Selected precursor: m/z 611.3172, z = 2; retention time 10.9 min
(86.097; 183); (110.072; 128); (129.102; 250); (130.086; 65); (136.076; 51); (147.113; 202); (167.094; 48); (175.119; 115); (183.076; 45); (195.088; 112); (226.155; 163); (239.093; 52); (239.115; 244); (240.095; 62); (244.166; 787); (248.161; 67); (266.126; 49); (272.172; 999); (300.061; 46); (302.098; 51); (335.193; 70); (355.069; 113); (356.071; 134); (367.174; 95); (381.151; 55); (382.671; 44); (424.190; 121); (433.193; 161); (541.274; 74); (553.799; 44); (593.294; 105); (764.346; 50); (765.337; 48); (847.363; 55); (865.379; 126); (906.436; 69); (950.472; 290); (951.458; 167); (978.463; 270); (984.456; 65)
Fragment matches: 147.113 [y1 +K], 244.166 [y2 +P], 553.799 [y9++], 382.671 [b6++], 865.379 [b7 +T], 433.193 [b7++], 978.463 [b8 +I], 129.102 [y1-H2O], 130.086 [y1-NH3], 226.155 [y2-H2O], 847.363 [b7-H2O], 424.190 [b7-H2O++], 950.472 [a8], 86.097 [L/I immonium], 110.072 [H immonium]
Putative IDs:
1) DRHPEETIPK	99%
Modifications: none | Mass error: +4.0 ppm | Share of listed intensity explained: 49% | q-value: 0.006 | Order not shown by the fragments: R2-E6

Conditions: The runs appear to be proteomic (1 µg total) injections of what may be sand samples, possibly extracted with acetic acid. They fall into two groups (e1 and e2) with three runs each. Digested with trypsin. How were the ions fragmented? By HCD.